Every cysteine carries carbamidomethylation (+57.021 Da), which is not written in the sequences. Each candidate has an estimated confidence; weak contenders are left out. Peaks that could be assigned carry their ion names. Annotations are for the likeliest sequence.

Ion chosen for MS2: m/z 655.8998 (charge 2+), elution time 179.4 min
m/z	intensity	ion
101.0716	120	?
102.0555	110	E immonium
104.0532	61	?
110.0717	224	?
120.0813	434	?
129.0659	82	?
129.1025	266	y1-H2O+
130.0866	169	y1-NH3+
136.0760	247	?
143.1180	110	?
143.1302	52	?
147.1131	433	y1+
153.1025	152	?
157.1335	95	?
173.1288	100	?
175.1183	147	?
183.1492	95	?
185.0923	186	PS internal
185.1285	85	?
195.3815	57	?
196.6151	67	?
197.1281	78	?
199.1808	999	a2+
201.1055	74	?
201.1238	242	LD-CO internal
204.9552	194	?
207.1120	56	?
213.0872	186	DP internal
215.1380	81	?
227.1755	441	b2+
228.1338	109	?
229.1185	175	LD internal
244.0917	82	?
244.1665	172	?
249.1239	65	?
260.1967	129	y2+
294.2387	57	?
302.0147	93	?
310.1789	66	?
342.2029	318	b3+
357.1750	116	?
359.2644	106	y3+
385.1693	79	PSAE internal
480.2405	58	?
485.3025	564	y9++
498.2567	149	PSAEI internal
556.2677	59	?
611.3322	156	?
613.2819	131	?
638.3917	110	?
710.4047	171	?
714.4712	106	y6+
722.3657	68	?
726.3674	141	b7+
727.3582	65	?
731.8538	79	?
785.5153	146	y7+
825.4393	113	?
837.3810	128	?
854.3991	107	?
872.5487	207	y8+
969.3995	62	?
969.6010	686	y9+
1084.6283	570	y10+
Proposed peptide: LLDPSAEIIVLK (99%)
Modifications: none
Chemical formula: C61H107N13O18
Calculated mass: 1309.7857 Da
Bonds covered: 9 of 11
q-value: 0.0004
Source protein: Ubiquitin carboxyl-terminal hydrolase 28 (USP28, Q96RU2)
Order taken from the database: none

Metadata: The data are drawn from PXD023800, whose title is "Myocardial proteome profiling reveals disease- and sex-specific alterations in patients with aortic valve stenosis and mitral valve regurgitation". Sample: Homo sapiens. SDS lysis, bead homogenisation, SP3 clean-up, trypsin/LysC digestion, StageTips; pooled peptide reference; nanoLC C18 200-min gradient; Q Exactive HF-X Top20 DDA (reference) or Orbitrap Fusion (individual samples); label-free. Sample details: run type: pooled QC; method: Q Exactive HF-X, label-free data-dependent acquisition, unfractionated. Protein digestion was performed with trypsin. Fragmented by HCD.